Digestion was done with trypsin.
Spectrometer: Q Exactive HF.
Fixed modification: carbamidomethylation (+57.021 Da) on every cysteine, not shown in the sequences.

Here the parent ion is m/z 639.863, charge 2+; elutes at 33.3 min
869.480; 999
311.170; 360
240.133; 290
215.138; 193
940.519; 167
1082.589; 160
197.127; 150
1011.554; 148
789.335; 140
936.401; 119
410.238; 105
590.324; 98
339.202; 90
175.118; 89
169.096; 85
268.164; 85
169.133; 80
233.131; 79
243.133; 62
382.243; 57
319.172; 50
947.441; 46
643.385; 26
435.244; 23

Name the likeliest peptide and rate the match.
VPAAAPEGLGAVAR
Confidence in the match: 99%

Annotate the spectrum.
169.096 internal PA | 169.133 a2 | 175.118 y1 | 197.127 b2 | 240.133 internal PAA | 268.164 b3 | 311.170 internal PAAA | 339.202 b4 | 382.243 a5 | 410.238 b5 | 435.244 y9^2+ | 590.324 y13^2+ | 643.385 y7 | 869.480 y9 | 940.519 y10 | 1011.554 y11 | 1082.589 y12